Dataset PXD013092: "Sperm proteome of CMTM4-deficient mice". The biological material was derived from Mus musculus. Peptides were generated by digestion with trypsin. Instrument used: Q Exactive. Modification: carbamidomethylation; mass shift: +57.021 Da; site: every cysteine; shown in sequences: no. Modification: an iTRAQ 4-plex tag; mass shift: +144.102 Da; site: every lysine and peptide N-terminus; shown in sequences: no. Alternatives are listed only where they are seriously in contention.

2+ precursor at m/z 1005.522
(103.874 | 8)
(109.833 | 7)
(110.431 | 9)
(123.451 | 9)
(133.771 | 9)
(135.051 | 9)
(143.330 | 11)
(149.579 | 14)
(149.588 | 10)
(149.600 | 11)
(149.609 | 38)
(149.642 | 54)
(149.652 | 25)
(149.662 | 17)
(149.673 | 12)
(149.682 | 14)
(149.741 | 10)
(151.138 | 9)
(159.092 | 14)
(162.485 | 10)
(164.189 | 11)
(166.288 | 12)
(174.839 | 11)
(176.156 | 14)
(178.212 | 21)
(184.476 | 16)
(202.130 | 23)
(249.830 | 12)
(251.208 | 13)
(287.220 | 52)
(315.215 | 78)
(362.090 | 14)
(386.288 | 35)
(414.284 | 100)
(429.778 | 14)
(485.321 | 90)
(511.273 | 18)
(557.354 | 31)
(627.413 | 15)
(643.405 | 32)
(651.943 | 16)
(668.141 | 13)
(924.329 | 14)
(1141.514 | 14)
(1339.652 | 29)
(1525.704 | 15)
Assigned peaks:
  511.273 y(4)
  1141.514 y(9)
  1339.652 y(11) +VV
  202.130 b(1) +G
  315.215 b(2) +L
  414.284 b(3) +V
  485.321 b(4) +A
  287.220 a(2)
  386.288 a(3)
  159.092 Imm-W
ID: GLVAWVVSNWNEHQAR, 90%
PTMs: only the fixed ones
Matched intensity: 45%
Protein match: Alpha-(1,3)-fucosyltransferase 4 (Fut4, Q11127)
Residues: 258-273
Protein's organism: Mus musculus
Neutral mass: 2009.029 Da